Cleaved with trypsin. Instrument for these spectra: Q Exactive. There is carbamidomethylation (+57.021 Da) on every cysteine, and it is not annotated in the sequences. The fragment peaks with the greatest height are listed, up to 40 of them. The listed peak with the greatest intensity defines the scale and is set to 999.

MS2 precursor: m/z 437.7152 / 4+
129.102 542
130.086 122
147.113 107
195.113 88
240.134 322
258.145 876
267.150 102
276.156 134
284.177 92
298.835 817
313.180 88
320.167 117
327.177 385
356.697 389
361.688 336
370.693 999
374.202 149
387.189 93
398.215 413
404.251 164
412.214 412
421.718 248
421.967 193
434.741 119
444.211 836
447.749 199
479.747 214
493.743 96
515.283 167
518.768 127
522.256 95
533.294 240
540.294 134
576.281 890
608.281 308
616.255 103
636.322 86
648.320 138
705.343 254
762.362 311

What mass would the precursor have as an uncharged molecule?
Neutral mass = 4 × (m/z − 1.00728) = 1746.832 Da.

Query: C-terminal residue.
Lysine, written K.

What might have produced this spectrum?
NRRPESM(ox)VGGDEKEK
Match confidence: almost certain

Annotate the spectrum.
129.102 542 y1-H2O
130.086 122 y1-NH3
147.113 107 y1
195.113 88 ?
240.134 322 ?
258.145 876 y2-H2O
267.150 102 y4^2
276.156 134 y2
284.177 92 ?
298.835 817 ?
313.180 88 ?
320.167 117 ?
327.177 385 b5^2
356.697 389 ?
361.688 336 b6-H2O^2
370.693 999 b6^2
374.202 149 ?
387.189 93 int. EKE
398.215 413 ?
404.251 164 y3
412.214 412 ?
421.718 248 parent-CH4SO^4
421.967 193 parent-CH4SO^4+i
434.741 119 ?
444.211 836 b7^2
447.749 199 ?
479.747 214 ?
493.743 96 b8^2
515.283 167 y4-H2O
518.768 127 ?
522.256 95 b9^2
533.294 240 y4
540.294 134 ?
576.281 890 ?
608.281 308 b11^2
616.255 103 ?
636.322 86 b5-NH3
648.320 138 y5
705.343 254 y6
762.362 311 y7

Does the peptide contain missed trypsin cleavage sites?
n = 2; after R2 and K13.

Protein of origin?
SEPT2 (MEDL_3135, A0A8S3PX86), residues 553 to 567.

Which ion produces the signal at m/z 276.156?
Assignment for m/z 276.156: y2, i.e. the last 2 residues (EK), charge 1+.